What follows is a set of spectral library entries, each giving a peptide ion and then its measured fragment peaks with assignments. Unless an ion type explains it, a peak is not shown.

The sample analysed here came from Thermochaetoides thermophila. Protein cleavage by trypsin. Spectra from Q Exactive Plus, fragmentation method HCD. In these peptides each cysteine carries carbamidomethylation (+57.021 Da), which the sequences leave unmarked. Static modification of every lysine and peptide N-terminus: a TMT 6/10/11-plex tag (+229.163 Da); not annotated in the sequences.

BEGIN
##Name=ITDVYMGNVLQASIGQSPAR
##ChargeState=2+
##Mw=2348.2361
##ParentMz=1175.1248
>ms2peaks
175.1175: 18 y1; 230.1693: 100 whole tag; 315.2571: 37 a1; 326.1801: 12 y3-NH3; 343.2050: 12 y3; 343.2525: 30 b1; 559.3270: 95 b3; 658.3936: 37 b4; 793.4628: 12 a5; 815.4324: 11 y8
821.4590: 33 b5; 886.4686: 20 y9; 1222.6227: 12 b9; 1397.7450: 11 y14; 1398.7476: 19 y14 iso1; 1399.7557: 20 y14 iso2
END
Assignment confidence: secure, 99%

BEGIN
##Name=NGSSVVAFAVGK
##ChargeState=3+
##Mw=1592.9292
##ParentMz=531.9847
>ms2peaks
120.0805: 51 immonium F; 191.1175: 7 int(AF-CO); 219.1123: 10 int(AF); 230.1697: 7 whole tag; 376.2746: 15 y1; 433.2958: 100 y2; 557.2867: 8 b4-H2O; 575.2972: 18 b4; 603.4016: 35 y4; 656.3555: 5 b5-H2O
674.3657: 67 b5; 750.4702: 16 y5; 773.4341: 40 b6; 821.5068: 7 y6; 844.4712: 72 b7; 991.5394: 7 b8; 1062.5759: 6 b9
END
Assignment confidence: secure, 99%